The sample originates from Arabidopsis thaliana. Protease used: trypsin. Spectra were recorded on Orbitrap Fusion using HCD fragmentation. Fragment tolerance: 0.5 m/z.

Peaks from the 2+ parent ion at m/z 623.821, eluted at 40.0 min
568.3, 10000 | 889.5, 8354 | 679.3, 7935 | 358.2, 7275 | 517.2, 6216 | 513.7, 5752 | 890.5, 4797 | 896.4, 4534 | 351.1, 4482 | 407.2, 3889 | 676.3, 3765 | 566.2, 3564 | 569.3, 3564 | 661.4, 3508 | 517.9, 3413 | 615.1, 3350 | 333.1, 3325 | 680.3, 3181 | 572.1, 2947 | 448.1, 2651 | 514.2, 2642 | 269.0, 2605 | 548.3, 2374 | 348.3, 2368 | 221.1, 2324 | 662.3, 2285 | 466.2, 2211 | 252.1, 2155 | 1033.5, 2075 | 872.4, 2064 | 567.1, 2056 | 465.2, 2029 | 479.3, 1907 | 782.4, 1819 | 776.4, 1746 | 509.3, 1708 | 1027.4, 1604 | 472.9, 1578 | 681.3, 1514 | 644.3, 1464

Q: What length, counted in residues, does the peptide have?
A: The peptide has 11 residues.

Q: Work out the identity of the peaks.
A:
y2	221.1
y3	358.2
y5	568.3
y6	681.3
y7	782.4
y8	896.4
y9	1033.5
y9++	517.2
b3	351.1
b4	465.2
b5	566.2
b6	679.3
b7	776.4
b8	889.5
b3-H2O	333.1
b5-H2O	548.3
b8-NH3	872.4
precursor-H2O++	615.1
y5 isotope	569.3
b6 isotope	680.3
b8 isotope	890.5

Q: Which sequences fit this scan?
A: NVHNTIPLHMA [secure, 99%]

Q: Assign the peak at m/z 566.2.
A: That peak, m/z 566.2, is b5: the first 5 residues (NVHNT), charge 1+.

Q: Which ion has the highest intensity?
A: The signal at m/z 568.3 corresponds to y5, namely the last 5 residues (PLHMA), charge 1+.